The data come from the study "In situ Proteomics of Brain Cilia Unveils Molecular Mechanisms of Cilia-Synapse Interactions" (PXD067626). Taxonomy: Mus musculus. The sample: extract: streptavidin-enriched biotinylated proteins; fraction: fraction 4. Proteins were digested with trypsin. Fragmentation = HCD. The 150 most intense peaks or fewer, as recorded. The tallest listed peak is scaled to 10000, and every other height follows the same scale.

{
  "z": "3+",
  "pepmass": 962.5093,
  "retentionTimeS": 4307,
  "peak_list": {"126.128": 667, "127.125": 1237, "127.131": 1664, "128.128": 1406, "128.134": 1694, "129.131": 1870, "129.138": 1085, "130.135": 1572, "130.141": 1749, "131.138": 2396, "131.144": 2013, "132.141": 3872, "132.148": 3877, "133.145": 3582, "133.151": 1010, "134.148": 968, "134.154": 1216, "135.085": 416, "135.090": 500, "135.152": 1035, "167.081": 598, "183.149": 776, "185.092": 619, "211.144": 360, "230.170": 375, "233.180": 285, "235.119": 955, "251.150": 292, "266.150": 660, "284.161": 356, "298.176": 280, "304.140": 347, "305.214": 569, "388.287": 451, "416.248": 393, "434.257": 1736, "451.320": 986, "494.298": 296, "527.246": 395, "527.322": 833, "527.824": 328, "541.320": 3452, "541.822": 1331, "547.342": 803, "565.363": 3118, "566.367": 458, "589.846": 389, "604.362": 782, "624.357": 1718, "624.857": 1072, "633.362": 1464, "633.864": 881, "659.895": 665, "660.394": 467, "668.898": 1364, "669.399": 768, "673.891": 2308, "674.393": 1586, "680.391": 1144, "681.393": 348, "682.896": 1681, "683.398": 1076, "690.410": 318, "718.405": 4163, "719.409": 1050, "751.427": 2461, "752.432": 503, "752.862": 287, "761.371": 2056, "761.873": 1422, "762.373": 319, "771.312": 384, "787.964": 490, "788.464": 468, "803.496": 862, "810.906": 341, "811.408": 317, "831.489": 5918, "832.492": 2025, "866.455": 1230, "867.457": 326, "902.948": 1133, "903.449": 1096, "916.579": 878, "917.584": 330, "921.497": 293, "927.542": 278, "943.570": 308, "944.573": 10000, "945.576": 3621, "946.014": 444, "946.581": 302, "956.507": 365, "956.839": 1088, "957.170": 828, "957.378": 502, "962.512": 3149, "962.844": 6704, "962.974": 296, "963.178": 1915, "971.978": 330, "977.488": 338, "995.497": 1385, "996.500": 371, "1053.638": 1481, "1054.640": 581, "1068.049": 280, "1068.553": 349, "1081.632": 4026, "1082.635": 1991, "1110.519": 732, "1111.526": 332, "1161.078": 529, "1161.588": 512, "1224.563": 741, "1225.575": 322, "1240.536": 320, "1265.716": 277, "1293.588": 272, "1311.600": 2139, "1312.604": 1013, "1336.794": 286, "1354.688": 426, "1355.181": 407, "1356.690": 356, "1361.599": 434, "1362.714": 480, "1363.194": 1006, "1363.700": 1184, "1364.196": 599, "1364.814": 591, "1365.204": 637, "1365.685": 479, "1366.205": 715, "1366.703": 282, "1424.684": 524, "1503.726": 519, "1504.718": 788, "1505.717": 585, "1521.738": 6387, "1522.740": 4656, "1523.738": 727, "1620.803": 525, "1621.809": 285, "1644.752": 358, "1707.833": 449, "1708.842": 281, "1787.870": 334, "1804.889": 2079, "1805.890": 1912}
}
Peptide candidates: {"[TMTpro]-EIGNLLHPSVPISNDEDADNK[TMTpro]": 0.99}
Elemental formula: C112[13C]14H203N29[15N]4O43; Monoisotopic mass: 2884.5064 Da; Error: -0.1 ppm; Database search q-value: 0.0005; From protein: Serine--tRNA ligase, cytoplasmic (Sars1, P26638); Observed mass: 2884.506 Da; Residues whose order the peaks leave open: none
Interpreted peaks: [(451.320, "y1"), (565.363, "y2"), (680.391, "y3"), (751.427, "y4"), (866.455, "y5"), (995.497, "y6"), (1110.519, "y7"), (1224.563, "y8"), (1311.600, "y9"), (1424.684, "y10"), (1521.738, "y11"), (761.371, "y11(2+)"), (1620.803, "y12"), (810.906, "y12(2+)"), (1707.833, "y13"), (1804.889, "y14"), (902.948, "y14(2+)"), (434.257, "b1"), (547.342, "b2"), (604.362, "b3"), (718.405, "b4"), (831.489, "b5"), (944.573, "b6"), (1081.632, "b7"), (541.320, "b7(2+)"), (589.846, "b8(2+)"), (1265.716, "b9"), (633.362, "b9(2+)"), (682.896, "b10(2+)"), (787.964, "b12(2+)"), (946.014, "b15(2+)"), (1068.049, "b17(2+)"), (1161.078, "b19(2+)"), (977.488, "y6-18"), (1293.588, "y9-18"), (1503.726, "y11-18"), (1504.718, "y11-17"), (752.862, "y11-17(2+)"), (1787.870, "y14-17"), (927.542, "b6-17"), (624.357, "b9-18(2+)"), (673.891, "b10-18(2+)"), (690.410, "a4"), (803.496, "a5"), (916.579, "a6"), (1053.638, "a7"), (956.507, "precursor-18(3+)"), (956.839, "precursor-17(3+)"), (962.512, "precursor(3+)"), (167.081, "int PS-18"), (183.149, "int PI-28"), (185.092, "int PS"), (211.144, "int PI"), (235.119, "int HP"), (251.150, "int LH"), (266.150, "int PSV-18"), (284.161, "int PSV"), (298.176, "int PIS"), (494.298, "int PSVPI"), (527.246, "int PISND"), (305.214, "cleaved tag"), (126.128, "tag reporter"), (127.125, "tag reporter"), (127.131, "tag reporter"), (128.128, "tag reporter"), (128.134, "tag reporter"), (129.131, "tag reporter"), (129.138, "tag reporter"), (130.135, "tag reporter"), (130.141, "tag reporter"), (131.138, "tag reporter"), (131.144, "tag reporter"), (132.141, "tag reporter"), (132.148, "tag reporter"), (133.145, "tag reporter"), (133.151, "tag reporter"), (134.148, "tag reporter"), (134.154, "tag reporter"), (135.152, "tag reporter"), (541.822, "b7(2+) 13C"), (566.367, "y2 13C"), (624.857, "b9-18(2+) 13C"), (633.864, "b9(2+) 13C"), (674.393, "b10-18(2+) 13C"), (681.393, "y3 13C"), (683.398, "b10(2+) 13C"), (719.409, "b4 13C"), (752.432, "y4 13C"), (761.873, "y11(2+) 13C"), (762.373, "y11(2+) 13C2"), (788.464, "b12(2+) 13C"), (811.408, "y12(2+) 13C"), (832.492, "b5 13C"), (867.457, "y5 13C"), (903.449, "y14(2+) 13C"), (917.584, "a6 13C"), (945.576, "b6 13C"), (946.581, "b6 13C2"), (957.170, "precursor-17(3+) 13C"), (962.844, "precursor(3+) 13C"), (963.178, "precursor(3+) 13C2"), (996.500, "y6 13C"), (1054.640, "a7 13C"), (1068.553, "b17(2+) 13C"), (1082.635, "b7 13C"), (1111.526, "y7 13C"), (1161.588, "b19(2+) 13C"), (1225.575, "y8 13C"), (1312.604, "y9 13C"), (1505.717, "y11-17 13C"), (1522.740, "y11 13C"), (1523.738, "y11 13C2"), (1621.809, "y12 13C"), (1708.842, "y13 13C"), (1805.890, "y14 13C")]